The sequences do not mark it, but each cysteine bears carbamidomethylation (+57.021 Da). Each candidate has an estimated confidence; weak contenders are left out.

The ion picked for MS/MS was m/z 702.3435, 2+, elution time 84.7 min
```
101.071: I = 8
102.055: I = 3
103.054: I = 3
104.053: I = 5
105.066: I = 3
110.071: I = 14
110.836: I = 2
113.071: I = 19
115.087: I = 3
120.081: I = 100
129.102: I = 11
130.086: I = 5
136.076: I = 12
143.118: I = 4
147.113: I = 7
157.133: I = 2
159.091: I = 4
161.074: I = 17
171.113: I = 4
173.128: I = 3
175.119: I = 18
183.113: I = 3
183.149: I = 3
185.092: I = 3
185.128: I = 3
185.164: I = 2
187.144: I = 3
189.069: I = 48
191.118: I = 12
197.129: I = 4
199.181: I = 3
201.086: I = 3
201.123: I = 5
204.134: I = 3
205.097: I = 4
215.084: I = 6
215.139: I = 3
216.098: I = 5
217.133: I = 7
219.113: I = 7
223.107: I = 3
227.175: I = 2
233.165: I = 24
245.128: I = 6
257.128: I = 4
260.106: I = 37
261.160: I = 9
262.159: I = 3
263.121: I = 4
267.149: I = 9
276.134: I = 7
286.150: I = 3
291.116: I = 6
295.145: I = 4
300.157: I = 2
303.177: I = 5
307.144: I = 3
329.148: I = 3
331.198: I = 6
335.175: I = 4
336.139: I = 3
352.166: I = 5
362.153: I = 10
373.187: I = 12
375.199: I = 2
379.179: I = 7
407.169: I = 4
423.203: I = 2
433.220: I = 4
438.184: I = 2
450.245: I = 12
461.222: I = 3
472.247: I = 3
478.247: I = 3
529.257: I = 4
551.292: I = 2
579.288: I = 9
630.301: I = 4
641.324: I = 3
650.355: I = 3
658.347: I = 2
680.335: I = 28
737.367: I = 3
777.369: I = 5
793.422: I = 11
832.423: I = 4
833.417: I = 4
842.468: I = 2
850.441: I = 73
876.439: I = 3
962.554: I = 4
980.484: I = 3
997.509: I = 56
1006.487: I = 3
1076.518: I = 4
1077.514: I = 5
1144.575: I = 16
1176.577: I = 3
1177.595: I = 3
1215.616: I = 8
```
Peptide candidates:
#1 GMAFFGLTEFQR, 99%
Formula: C65H94N16O17S; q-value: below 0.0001; Protein: Heparan-sulfate 6-O-sulfotransferase 1 (HS6ST1, O60243); Organism: Homo sapiens; Neutral mass: 1402.672 Da; Stretches of unproven order: G1-M2
Peak annotations: 120.081 [immonium F] | 850.441 [y7] | 997.509 [y8] | 189.069 [b2] | 260.106 [b3] | 680.335 [y5] | 175.119 [y1] | 161.074 [a2] | 1144.575 [y9] | 191.118 [internal AF-CO] | 450.245 [y3] | 793.422 [y6] | 267.149 [internal FF-CO] | 579.288 [y4] | 101.071 [immonium Q] | 1215.616 [y10] | 219.113 [internal AF] | 276.134 [internal FQ] | 352.166 [internal FFG] | 104.053 [immonium M] | 303.177 [y2] | 295.145 [internal FF] | 833.417 [y7-NH3] | 433.220 [y3-NH3] | 832.423 [y7-H2O] | 197.129 [internal LT-H2O] | 205.097 [internal FG] | 171.113 [internal GL] | 143.118 [internal GL-CO] | 187.144 [internal LT-CO] | 102.055 [immonium E] | 286.150 [y2-NH3] | 980.484 [y8-NH3] | 215.139 [internal LT] | 423.203 [internal AFFG]

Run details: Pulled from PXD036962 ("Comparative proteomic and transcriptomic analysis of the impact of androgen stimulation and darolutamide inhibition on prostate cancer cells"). The sample comes from Homo sapiens. VCaP cells lysed in 5% SDS, trypsin digestion (S-trap), high-pH reverse phase fractionation into 6 fractions, 2 h nanoLC-MS/MS on Q Exactive Plus, label-free quantification with MaxQuant. Conditions of this sample: strain: VCaP; material: prostate cancer cell line. Proteins were digested with trypsin. The mass spectrometer used was Q Exactive Plus, with HCD as the fragmentation method.